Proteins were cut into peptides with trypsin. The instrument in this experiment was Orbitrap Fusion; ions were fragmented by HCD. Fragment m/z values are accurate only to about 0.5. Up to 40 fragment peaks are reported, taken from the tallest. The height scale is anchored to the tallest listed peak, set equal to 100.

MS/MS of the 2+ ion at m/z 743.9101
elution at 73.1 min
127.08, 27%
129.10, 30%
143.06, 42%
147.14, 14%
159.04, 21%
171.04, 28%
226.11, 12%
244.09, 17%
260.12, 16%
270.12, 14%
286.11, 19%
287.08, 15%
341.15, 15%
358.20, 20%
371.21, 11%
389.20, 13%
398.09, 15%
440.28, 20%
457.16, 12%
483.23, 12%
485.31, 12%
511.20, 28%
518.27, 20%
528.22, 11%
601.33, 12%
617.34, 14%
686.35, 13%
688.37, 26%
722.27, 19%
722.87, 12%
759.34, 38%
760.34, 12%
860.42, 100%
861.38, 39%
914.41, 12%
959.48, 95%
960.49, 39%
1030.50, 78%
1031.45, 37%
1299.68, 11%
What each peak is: 129.10 y1-H2O, 143.06 a2, 147.14 y1, 171.04 b2, 260.12 y2, 286.11 b3, 371.21 y3-H2O or y7-H2O(2+), 389.20 y3, 440.28 b4-NH3, 457.16 b4, 485.31 b10(2+), 511.20 b5-NH3, 518.27 y4, 528.22 b5, 601.33 y11(2+), 617.34 y5, 688.37 y6, 759.34 y7, 760.34 y7 13C, 860.42 y8, 861.38 y8 13C, 959.48 y9, 960.49 y9 13C, 1030.50 y10, 1031.45 y10 13C, 1299.68 y12-NH3
Putative peptide: GIDK(+43.01)AVTAAVEELK
Match probability: 90%
Lower-ranked matches: nothing close
Modifications: carbamylation on K4
Chemical formula: C64H111N17O23
Precursor mass error: +1.2 ppm
Share of listed intensity explained: 78%
Backbone bonds with an ion: 12 of 13
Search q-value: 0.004
Precursor neutral mass: 1485.806 Da